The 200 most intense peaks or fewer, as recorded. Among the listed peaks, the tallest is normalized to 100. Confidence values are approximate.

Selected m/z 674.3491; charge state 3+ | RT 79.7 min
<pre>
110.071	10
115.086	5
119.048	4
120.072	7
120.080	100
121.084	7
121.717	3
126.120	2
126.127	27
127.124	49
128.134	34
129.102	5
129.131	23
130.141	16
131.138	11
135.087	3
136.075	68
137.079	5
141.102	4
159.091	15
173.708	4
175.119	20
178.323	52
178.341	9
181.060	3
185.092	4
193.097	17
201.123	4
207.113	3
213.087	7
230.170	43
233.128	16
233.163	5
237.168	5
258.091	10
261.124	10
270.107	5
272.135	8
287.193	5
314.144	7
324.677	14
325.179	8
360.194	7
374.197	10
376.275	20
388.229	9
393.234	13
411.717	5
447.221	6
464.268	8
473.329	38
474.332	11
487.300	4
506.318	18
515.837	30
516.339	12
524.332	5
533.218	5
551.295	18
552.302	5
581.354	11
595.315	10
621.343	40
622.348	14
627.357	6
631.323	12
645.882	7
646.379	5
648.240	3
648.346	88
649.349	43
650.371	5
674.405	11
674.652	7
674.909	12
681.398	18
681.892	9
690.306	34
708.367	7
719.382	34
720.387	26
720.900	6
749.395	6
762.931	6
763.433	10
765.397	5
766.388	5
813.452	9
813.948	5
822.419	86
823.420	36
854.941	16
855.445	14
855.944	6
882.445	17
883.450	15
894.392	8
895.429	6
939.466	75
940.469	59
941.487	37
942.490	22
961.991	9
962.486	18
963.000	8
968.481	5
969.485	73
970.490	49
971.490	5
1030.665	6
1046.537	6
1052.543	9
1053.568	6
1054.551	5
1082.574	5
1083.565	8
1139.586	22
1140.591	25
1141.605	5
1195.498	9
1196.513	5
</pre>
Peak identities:
mz,ion
175.119,y1
388.229,y3
551.295,y4
648.346,y5
324.677,y5²⁺
719.382,y6
360.194,y6²⁺
882.445,y7
939.466,y8
1052.543,y9
393.234,b1
506.318,b2
621.343,b3
765.397,b5
822.419,b6
969.485,b7
1082.574,b8
1139.586,b9
272.135,y2-NH3
631.323,y5-NH3
941.487,a7
233.128,int(PY-CO)
261.124,int(PY)
120.080,Imm-F
136.075,Imm-Y
230.170,tag ion
126.120,reporter ion
126.127,reporter ion
127.124,reporter ion
128.134,reporter ion
129.131,reporter ion
130.141,reporter ion
131.138,reporter ion
121.084,Imm-F iso1
137.079,Imm-Y iso1
325.179,y5²⁺ iso1
552.302,y4 iso1
622.348,b3 iso1
649.349,y5 iso1
720.387,y6 iso1
823.420,b6 iso1
883.450,y7 iso1
940.469,y8 iso1
942.490,a7 iso1
970.490,b7 iso1
971.490,b7 iso2
1140.591,b9 iso1
Best hit: (tmt)-YLN(deam)SGGFIGYAPYVNR (secure, 99%)
Formula: C92[13C]4H138N21[15N]O26
Error: -0.1 ppm
Share of listed intensity explained: 66%
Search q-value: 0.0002
Source protein: Procollagen-lysine,2-oxoglutarate 5-dioxygenase 2 (PLOD2, O00469)
Position in protein: 163-178
Order not fixed by the main ion series: S4-G5, V14-N15

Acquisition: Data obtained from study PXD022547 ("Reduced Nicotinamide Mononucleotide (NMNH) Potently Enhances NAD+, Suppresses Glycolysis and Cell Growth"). Derived from Homo sapiens. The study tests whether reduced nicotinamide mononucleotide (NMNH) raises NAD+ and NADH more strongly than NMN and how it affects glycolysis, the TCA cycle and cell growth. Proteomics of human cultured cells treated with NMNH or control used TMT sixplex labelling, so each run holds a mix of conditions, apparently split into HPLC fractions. Proteins were cut into peptides with trypsin. Fragment spectra were generated by HCD and measured on Orbitrap Fusion Lumos.